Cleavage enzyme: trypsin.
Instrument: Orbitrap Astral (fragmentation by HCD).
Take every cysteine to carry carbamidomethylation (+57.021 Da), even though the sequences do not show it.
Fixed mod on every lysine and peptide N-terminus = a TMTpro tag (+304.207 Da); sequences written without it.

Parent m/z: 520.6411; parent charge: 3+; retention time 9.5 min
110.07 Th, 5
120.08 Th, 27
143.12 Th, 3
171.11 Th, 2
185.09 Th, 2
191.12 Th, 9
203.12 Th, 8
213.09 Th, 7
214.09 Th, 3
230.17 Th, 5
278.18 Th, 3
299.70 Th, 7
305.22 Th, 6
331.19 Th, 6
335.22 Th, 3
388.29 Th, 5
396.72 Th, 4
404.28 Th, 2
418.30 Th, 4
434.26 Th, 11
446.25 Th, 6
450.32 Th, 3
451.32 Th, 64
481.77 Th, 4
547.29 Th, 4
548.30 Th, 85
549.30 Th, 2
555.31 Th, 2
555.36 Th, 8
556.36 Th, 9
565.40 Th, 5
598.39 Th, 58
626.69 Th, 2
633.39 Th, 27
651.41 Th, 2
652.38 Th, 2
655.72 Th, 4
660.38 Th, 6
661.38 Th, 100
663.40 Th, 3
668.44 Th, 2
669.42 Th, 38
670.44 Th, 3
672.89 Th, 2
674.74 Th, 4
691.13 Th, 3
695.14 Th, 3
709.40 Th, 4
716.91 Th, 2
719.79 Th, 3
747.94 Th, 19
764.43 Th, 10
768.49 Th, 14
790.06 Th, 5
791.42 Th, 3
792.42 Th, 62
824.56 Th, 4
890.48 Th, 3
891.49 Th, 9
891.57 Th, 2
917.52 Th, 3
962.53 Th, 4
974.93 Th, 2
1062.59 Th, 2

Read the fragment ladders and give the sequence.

Since the precursor at m/z 520.6411 has charge 3+, its neutral mass is 1558.901 Da.

Stepping through the y ions from the C-terminus, beginning from water plus a proton (19.018):
y1 451.32: +432.30 = K(+304.21)
y2 598.39: +147.07 = F
y3 669.42: +71.03 = A
y4 768.49: +99.07 = V
Gap between the last y ion and the whole peptide (MH+): 791.42 = a stretch of undetermined residues

From a start of one proton (1.007), the b ions read from the N-terminal end:
b1 434.26: +433.25 = E with the terminal +304.21
b2 548.30: +114.04 = N
b3 661.38: +113.08 = L/I
b4 792.42: +131.04 = M
b5 891.49: +99.07 = V
b6 962.53: +71.04 = A
Delta (MH+ - H2O - last b): 579.37 = possibly F + K(+304.21) (order not shown)

The spectrum is assigned to ENIMVAFK, calculated mass 1558.904 Da. These steps cannot tell L from I.

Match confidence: confident, 99%
Interpreted peaks:
m/z 120.08: Imm-F
m/z 143.12: internal VA-CO
m/z 171.11: internal VA
m/z 299.70: y2²⁺
m/z 305.22: intact tag
m/z 335.22: y3²⁺
m/z 434.26: b1
m/z 451.32: y1
m/z 548.30: b2
m/z 598.39: y2
m/z 633.39: a3
m/z 651.41: y3-H2O
m/z 661.38: b3
m/z 669.42: y3
m/z 764.43: a4
m/z 768.49: y4
m/z 792.42: b4
m/z 891.49: b5
m/z 962.53: b6